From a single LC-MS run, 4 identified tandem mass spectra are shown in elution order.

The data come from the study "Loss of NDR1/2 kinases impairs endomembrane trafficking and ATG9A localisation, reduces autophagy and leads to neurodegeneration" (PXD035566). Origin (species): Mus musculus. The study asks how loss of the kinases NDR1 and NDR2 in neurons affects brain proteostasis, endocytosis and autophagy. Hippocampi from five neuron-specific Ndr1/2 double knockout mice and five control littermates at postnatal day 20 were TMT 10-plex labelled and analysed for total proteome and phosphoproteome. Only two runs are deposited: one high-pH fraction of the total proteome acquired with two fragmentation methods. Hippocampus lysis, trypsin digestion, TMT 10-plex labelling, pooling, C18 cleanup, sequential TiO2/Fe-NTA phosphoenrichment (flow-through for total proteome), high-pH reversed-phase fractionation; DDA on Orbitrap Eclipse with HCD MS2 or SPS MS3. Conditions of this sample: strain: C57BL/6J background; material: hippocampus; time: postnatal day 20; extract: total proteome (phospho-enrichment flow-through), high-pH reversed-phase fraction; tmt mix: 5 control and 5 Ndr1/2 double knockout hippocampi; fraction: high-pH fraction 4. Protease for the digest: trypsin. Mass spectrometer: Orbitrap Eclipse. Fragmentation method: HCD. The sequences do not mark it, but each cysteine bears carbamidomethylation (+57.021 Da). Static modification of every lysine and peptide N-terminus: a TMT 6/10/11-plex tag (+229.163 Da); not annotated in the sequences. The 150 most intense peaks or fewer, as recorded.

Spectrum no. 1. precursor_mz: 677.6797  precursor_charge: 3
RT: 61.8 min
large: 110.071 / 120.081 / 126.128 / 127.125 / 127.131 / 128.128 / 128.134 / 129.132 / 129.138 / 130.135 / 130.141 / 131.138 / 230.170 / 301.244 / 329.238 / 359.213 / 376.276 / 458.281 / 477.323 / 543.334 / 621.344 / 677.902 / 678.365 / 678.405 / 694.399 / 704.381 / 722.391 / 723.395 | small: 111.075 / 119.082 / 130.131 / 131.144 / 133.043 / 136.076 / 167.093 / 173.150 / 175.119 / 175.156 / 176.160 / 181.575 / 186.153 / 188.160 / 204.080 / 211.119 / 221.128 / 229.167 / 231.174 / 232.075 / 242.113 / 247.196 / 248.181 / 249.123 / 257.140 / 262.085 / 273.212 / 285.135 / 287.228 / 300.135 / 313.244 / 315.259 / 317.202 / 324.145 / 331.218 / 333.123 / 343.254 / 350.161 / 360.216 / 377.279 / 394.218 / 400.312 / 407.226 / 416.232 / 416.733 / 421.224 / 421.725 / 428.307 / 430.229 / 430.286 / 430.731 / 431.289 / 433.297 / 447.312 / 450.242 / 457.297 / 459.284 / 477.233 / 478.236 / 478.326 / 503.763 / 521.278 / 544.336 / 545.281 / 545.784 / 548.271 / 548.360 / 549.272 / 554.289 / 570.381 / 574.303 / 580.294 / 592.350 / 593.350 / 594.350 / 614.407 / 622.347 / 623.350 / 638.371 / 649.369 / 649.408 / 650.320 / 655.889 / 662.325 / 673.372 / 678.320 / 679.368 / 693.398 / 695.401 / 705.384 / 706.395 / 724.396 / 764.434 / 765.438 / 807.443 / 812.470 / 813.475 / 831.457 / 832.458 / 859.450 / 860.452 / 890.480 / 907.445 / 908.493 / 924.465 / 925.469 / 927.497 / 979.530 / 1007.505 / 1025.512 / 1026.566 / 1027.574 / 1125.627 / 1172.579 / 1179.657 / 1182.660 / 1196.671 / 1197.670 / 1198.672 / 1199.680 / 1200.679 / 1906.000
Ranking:
#1 EVYTHFTCATDTK: very strong, 99%
Mass error: -0.6 ppm | Intensity explained: 72% | Organism: Mus musculus
Assigned peaks:
376.276 y1 +K
477.323 y2 +T
592.350 y3 +D
693.398 y4 +T
764.434 y5 +A
924.465 y6 +C
1025.512 y7 +T
1172.579 y8 +F
359.213 b1 +E
458.281 b2 +V
621.344 b3 +Y
722.391 b4 +T
859.450 b5 +H
430.229 b5++
503.763 b6++ +F
554.289 b7++ +T
907.445 y6-NH3
1007.505 y7-H2O
704.381 b4-H2O
421.224 b5-H2O++
545.281 b7-H2O++
331.218 a1
430.286 a2
593.350 a3
694.399 a4
831.457 a5
204.080 int(CA-CO)
221.128 int(FT-CO)
232.075 int(CA)
249.123 int(FT)
257.140 int(HF-CO)
262.085 int(TC)
285.135 int(HF)
333.123 int(TCA)
110.071 immonium H
120.081 immonium F
133.043 immonium C(cam)
136.076 immonium Y
230.170 cleaved tag
126.128 reporter ion
127.125 reporter ion
127.131 reporter ion
128.128 reporter ion
128.134 reporter ion
129.132 reporter ion
129.138 reporter ion
130.131 reporter ion
130.135 reporter ion
130.141 reporter ion
131.138 reporter ion
131.144 reporter ion
111.075 immonium H iso1
231.174 cleaved tag iso1
360.216 b1 iso1
377.279 y1 iso1
421.725 b5-H2O++ iso1
430.731 b5++ iso1
431.289 a2 iso1
459.284 b2 iso1
478.326 y2 iso1
545.784 b7-H2O++ iso1
594.350 a3 iso1
622.347 b3 iso1
623.350 b3 iso2
695.401 a4 iso1
705.384 b4-H2O iso1
723.395 b4 iso1
724.396 b4 iso2
765.438 y5 iso1
832.458 a5 iso1
860.452 b5 iso1
925.469 y6 iso1
Another precursor seems to contribute: VVDYTTAK (2+, m/z 677.90): b2 428.307, y2 447.312, b3 543.334, y3 548.360, y4 649.408, b4 706.395, b5 807.443, y5 812.470, b6 908.493, y6 927.497, b7 979.530, y7 1026.566

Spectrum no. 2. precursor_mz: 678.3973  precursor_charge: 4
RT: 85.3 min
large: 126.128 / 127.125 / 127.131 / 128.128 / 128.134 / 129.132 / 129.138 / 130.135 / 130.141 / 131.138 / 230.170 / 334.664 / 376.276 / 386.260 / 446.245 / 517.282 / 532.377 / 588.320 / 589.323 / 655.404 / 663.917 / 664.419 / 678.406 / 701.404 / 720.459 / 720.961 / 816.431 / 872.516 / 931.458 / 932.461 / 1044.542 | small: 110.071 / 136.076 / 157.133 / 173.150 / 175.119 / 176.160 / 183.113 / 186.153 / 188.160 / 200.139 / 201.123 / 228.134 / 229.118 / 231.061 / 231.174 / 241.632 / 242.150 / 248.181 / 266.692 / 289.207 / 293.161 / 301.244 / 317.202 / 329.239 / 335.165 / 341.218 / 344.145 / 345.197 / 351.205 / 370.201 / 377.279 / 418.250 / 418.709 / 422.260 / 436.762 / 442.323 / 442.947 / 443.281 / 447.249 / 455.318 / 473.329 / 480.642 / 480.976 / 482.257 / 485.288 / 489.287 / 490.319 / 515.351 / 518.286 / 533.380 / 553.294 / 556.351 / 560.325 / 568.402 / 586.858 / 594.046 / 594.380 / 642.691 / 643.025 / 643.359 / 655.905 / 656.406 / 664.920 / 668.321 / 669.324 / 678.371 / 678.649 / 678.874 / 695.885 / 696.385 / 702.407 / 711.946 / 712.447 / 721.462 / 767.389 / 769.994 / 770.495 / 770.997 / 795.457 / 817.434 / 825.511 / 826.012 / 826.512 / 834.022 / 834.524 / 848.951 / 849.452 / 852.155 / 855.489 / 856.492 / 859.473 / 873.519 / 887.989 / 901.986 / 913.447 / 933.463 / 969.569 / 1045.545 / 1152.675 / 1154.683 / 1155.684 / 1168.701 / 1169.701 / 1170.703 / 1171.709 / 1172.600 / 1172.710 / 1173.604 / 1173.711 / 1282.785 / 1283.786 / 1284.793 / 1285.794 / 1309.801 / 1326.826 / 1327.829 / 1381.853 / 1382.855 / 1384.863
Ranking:
#1 SEAALDDLQVLPKPQDRK: very strong, 99%
Mass error: -1.2 ppm | Intensity explained: 78% | Organism: Mus musculus
Assigned peaks:
376.276 y1 +K
532.377 y2 +R
266.692 y2++
872.516 y5 +PQD
436.762 y5++
1326.826 y7 +PK
663.917 y7++
442.947 y7+++
720.459 y8++ +L
480.642 y8+++
769.994 y9++ +V
834.022 y10++ +Q
556.351 y10+++
594.046 y11+++ +L
317.202 b1 +S
446.245 b2 +E
517.282 b3 +A
588.320 b4 +A
701.404 b5 +L
816.431 b6 +D
931.458 b7 +D
1044.542 b8 +L
1172.600 b9 +Q
515.351 y2-NH3
855.489 y5-NH3
1309.801 y7-NH3
655.404 y7-NH3++
711.946 y8-NH3++
825.511 y10-NH3++
913.447 b7-H2O
289.207 a1
418.250 a2
489.287 a3
560.325 a4
200.139 int(QV-CO)
201.123 int(LD-CO)
228.134 int(QV)
229.118 int(LD)
231.061 int(DD)
242.150 int(LQ)
341.218 int(LQV)
344.145 int(LDD)
455.318 int(PK)
568.402 int(LPK)
795.457 int(PKPQD)
230.170 cleaved tag
126.128 reporter ion
127.125 reporter ion
127.131 reporter ion
128.128 reporter ion
128.134 reporter ion
129.132 reporter ion
129.138 reporter ion
130.135 reporter ion
130.141 reporter ion
131.138 reporter ion
231.174 cleaved tag iso1
377.279 y1 iso1
443.281 y7+++ iso1
447.249 b2 iso1
480.976 y8+++ iso1
518.286 b3 iso1
533.380 y2 iso1
589.323 b4 iso1
594.380 y11+++ iso1
655.905 y7-NH3++ iso1
656.406 y7-NH3++ iso2
664.419 y7++ iso1
664.920 y7++ iso2
702.407 b5 iso1
712.447 y8-NH3++ iso1
720.961 y8++ iso1
721.462 y8++ iso2
770.495 y9++ iso1
770.997 y9++ iso2
817.434 b6 iso1
826.012 y10-NH3++ iso1
826.512 y10-NH3++ iso2
834.524 y10++ iso1
856.492 y5-NH3 iso1
873.519 y5 iso1
932.461 b7 iso1
933.463 b7 iso2
1045.545 b8 iso1
1173.604 b9 iso1
1327.829 y7 iso1

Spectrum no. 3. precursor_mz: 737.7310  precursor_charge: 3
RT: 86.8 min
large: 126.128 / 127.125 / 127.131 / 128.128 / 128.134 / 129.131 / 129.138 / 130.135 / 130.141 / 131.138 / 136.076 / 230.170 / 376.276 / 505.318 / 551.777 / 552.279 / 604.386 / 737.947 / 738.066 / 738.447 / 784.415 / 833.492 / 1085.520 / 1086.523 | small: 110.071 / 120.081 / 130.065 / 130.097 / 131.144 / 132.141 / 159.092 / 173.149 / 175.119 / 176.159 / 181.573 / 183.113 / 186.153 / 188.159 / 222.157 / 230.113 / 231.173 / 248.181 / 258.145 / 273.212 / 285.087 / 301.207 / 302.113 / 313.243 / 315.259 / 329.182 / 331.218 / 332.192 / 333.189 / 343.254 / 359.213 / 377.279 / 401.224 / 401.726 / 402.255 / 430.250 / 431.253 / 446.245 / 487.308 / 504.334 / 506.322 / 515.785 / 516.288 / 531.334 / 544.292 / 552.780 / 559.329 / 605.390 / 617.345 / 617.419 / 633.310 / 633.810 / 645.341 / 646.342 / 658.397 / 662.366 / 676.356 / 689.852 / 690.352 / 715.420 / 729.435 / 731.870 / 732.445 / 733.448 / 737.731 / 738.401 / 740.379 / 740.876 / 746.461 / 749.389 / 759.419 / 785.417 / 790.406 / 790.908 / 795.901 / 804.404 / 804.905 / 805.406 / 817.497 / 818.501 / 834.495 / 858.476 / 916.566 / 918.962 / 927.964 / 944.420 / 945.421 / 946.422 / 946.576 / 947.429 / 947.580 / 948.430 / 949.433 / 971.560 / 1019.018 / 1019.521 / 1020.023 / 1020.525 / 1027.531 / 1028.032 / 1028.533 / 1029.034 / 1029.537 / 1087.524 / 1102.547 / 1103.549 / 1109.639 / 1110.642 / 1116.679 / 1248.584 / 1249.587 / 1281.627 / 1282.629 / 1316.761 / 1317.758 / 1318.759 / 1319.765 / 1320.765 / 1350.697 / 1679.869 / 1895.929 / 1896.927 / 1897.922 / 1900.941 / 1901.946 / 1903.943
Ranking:
#1 AENTRWDYLTQVEK: very strong, 99%
Mass error: -1.2 ppm | Intensity explained: 70% | Organism: Mus musculus
Assigned peaks:
376.276 y1 +K
505.318 y2 +E
604.386 y3 +V
732.445 y4 +Q
833.492 y5 +T
946.576 y6 +L
1109.639 y7 +Y
301.207 b1 +A
430.250 b2 +E
544.292 b3 +N
645.341 b4 +T
401.224 b5++ +R
1102.547 b7 +WD
551.777 b7++
633.310 b8++ +Y
689.852 b9++ +L
740.379 b10++ +T
804.404 b11++ +Q
487.308 y2-H2O
715.420 y4-NH3
784.415 b5-NH3
1085.520 b7-NH3
1248.584 b8-NH3
273.212 a1
402.255 a2
617.345 a4
737.731 precursor+++
230.113 int(TQ)
302.113 int(WD)
329.182 int(TQV)
136.076 immonium Y
159.092 immonium W
230.170 cleaved tag
126.128 reporter ion
127.125 reporter ion
127.131 reporter ion
128.128 reporter ion
128.134 reporter ion
129.131 reporter ion
129.138 reporter ion
130.135 reporter ion
130.141 reporter ion
131.138 reporter ion
131.144 reporter ion
132.141 reporter ion iso1
231.173 cleaved tag iso1
377.279 y1 iso1
401.726 b5++ iso1
431.253 b2 iso1
506.322 y2 iso1
552.279 b7++ iso1
552.780 b7++ iso2
605.390 y3 iso1
633.810 b8++ iso1
646.342 b4 iso1
690.352 b9++ iso1
733.448 y4 iso1
740.876 b10++ iso1
785.417 b5-NH3 iso1
804.905 b11++ iso1
805.406 b11++ iso2
834.495 y5 iso1
947.580 y6 iso1
1086.523 b7-NH3 iso1
1087.524 b7-NH3 iso2
1103.549 b7 iso1
1110.642 y7 iso1
1249.587 b8-NH3 iso1

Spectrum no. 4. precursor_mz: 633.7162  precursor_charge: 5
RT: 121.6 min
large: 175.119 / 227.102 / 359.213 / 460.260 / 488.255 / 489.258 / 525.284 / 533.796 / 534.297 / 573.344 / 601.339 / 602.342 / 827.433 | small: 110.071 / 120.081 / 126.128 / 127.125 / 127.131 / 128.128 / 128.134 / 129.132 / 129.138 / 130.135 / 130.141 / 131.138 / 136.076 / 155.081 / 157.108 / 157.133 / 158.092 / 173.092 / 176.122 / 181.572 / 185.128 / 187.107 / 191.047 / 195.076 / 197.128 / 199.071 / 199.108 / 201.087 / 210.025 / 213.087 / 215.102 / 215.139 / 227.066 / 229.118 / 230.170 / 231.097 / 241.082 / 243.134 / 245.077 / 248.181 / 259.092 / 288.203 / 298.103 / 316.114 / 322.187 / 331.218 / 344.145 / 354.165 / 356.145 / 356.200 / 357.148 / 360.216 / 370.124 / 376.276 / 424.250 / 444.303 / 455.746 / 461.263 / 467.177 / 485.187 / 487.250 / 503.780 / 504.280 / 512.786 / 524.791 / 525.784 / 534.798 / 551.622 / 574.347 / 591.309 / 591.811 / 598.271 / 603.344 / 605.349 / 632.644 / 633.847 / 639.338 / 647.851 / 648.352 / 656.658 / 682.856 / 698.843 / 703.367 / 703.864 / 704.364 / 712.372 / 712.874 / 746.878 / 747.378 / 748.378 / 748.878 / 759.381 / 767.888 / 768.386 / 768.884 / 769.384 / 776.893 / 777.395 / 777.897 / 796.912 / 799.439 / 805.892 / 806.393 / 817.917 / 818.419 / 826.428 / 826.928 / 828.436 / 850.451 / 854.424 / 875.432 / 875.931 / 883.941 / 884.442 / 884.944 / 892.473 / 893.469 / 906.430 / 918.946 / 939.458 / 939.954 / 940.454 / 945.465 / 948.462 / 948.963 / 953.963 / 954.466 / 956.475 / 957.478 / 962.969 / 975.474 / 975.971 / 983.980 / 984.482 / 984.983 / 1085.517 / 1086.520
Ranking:
#1 EEIPEEELAEDVEEIDHAERELRR: very strong, 99%
Mass error: -0.8 ppm | Intensity explained: 84% | Organism: Mus musculus
Assigned peaks:
175.119 y1 +R
331.218 y2 +R
444.303 y3 +L
573.344 y4 +E
533.796 y8++
356.200 y8+++
591.309 y9++ +D
647.851 y10++ +I
712.372 y11++ +E
776.893 y12++ +E
826.428 y13++ +V
883.941 y14++ +D
948.462 y15++ +E
983.980 y16++ +A
359.213 b1 +E
488.255 b2 +E
601.339 b3 +I
827.433 b5 +PE
956.475 b6 +E
1085.517 b7 +E
157.108 y1-H2O
158.092 y1-NH3
524.791 y8-H2O++
525.284 y8-NH3++
639.338 y10-NH3++
703.367 y11-H2O++
767.888 y12-H2O++
768.386 y12-NH3++
817.917 y13-NH3++
875.432 y14-NH3++
939.458 y15-H2O++
939.954 y15-NH3++
975.474 y16-NH3++
460.260 a2
799.439 a5
157.133 int(LA-CO)
173.092 int(AE-CO)
185.128 int(LA)
187.107 int(DV-CO)
199.108 int(PE-CO)
201.087 int(AE)
215.102 int(DV)
215.139 int(EI-CO)
227.066 int(ED-H2O)
227.102 int(PE)
229.118 int(VE)
231.097 int(EE-CO)
241.082 int(EE-H2O)
243.134 int(EI)
245.077 int(ED)
259.092 int(EE)
298.103 int(AED-H2O)
316.114 int(AED)
344.145 int(EDV)
356.145 int(PEE)
485.187 int(PEEE)
598.271 int(PEEEL)
110.071 immonium H
230.170 cleaved tag
126.128 reporter ion
127.125 reporter ion
127.131 reporter ion
128.128 reporter ion
128.134 reporter ion
129.132 reporter ion
129.138 reporter ion
130.135 reporter ion
130.141 reporter ion
131.138 reporter ion
176.122 y1 iso1
357.148 int(PEE) iso1
360.216 b1 iso1
461.263 a2 iso1
489.258 b2 iso1
525.784 y8-NH3++ iso1
534.297 y8++ iso1
534.798 y8++ iso2
574.347 y4 iso1
591.811 y9++ iso1
602.342 b3 iso1
603.344 b3 iso2
648.352 y10++ iso1
703.864 y11-H2O++ iso1
704.364 y11-H2O++ iso2
712.874 y11++ iso1
768.884 y12-NH3++ iso1
769.384 y12-NH3++ iso2
777.395 y12++ iso1
777.897 y12++ iso2
818.419 y13-NH3++ iso1
826.928 y13++ iso1
828.436 b5 iso1
875.931 y14-NH3++ iso1
884.442 y14++ iso1
884.944 y14++ iso2
940.454 y15-NH3++ iso1
948.963 y15++ iso1
957.478 b6 iso1
975.971 y16-NH3++ iso1
984.482 y16++ iso1
984.983 y16++ iso2
1086.520 b7 iso1